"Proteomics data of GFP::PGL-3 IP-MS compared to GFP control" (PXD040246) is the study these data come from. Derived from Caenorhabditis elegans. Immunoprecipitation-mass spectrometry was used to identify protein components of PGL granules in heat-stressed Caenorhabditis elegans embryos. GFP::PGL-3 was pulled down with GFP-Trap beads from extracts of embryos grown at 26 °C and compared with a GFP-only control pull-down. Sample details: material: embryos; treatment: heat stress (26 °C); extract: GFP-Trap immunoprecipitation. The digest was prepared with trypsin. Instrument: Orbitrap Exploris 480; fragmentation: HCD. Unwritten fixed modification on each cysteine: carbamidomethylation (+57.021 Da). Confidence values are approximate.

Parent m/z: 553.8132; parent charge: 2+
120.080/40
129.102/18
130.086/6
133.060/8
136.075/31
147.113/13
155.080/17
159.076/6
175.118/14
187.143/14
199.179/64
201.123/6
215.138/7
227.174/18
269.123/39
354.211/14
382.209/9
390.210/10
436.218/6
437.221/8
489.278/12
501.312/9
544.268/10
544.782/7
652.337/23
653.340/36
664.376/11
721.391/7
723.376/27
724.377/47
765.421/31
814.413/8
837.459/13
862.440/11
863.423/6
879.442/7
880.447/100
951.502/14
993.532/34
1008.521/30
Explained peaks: 175.12 y1 +R, 501.31 y4 +NVL, 664.38 y5 +Y, 765.42 y6 +T, 880.45 y7 +D, 993.53 y8 +L, 227.17 b2 +IL, 862.44 y7-H2O, 863.42 y7-NH3, 199.18 a2, 136.08 immonium Y
Top candidate: ILDTYNVLR, 99%
Calculated mass: 1105.6132 Da | Bond coverage: 6 of 8 | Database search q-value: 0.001 | Protein: Uncharacterized protein ZK632.2 (ZK632.2, P34648) | Species: Caenorhabditis elegans | Precursor neutral mass: 1105.612 Da | Order not shown by the fragments: N6-L8